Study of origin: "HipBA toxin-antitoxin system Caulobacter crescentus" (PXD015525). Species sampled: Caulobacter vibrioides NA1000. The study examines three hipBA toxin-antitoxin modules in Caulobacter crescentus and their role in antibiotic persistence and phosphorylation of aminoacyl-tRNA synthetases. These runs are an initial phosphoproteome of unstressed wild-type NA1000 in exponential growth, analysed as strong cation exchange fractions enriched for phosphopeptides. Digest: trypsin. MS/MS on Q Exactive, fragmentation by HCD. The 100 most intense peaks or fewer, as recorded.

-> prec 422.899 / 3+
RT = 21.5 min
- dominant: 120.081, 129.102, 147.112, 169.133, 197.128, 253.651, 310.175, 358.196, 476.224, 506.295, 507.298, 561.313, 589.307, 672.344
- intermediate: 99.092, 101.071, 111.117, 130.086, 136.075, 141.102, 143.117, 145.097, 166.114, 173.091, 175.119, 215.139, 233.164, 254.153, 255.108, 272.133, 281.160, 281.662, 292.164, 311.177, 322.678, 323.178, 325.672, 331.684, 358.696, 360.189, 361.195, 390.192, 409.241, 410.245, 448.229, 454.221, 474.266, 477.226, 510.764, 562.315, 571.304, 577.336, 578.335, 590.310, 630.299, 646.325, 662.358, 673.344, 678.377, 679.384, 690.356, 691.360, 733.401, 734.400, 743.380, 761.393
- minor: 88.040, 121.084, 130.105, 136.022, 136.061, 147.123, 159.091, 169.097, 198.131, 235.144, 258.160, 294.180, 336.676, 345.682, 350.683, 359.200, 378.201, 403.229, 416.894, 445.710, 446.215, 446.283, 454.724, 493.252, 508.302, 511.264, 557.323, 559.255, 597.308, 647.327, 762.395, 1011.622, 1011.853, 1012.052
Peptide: DRFGLTAPVYK (prob. 99%)
Modified residues: none
Elemental formula: C59H91N15O16
Bonds covered: 8 of 10
Protein: Inosine-uridine nucleoside N-ribohydrolase (CCNA_02698, A0A0H3CBA8)
Location: 56-66
Species: Caulobacter vibrioides
Residues the ladder does not order: D1-R2, F3-G4
Fragment matches: y4 (506.30), y2 (310.18), y4^2+ (253.65), b4 (476.22), internal-PV (197.13), F immonium (120.08), b5 (589.31), y1-H2O (129.10), b6-H2O (672.34), y1 (147.11), a5 (561.31), internal-PV-CO (169.13), y4 isotope (507.30), b6 (690.36), Y immonium (136.08), y4^2+ isotope (254.15), internal-TA-CO (145.10), y1-NH3 (130.09), b4 isotope (477.23), y5 (577.34), internal-PVY (360.19), y3 (409.24), b5 isotope (590.31), b6-H2O isotope (673.34), y2 isotope (311.18), b2 (272.13), y6 (678.38), internal-TA (173.09), y2-H2O (292.16), b2-NH3 (255.11), a4 (448.23), a7 (733.40), b6 isotope (691.36), a5 isotope (562.32), internal-RFG (361.20), b7 (761.39), y5 isotope (578.34), internal-LT (215.14), y3 isotope (410.25), y6 isotope (679.38), a7 isotope (734.40), a6 (662.36), b7-H2O (743.38), internal-AP-CO (141.10), b6-H2O^2+ (336.68), internal-PV isotope (198.13), y4 2nd isotope (508.30), a1 (88.04), internal-AP (169.10), y1-H2O isotope (130.11), b6^2+ (345.68), F immonium isotope (121.08), b7 isotope (762.40), parent-H2O^3+ (416.89)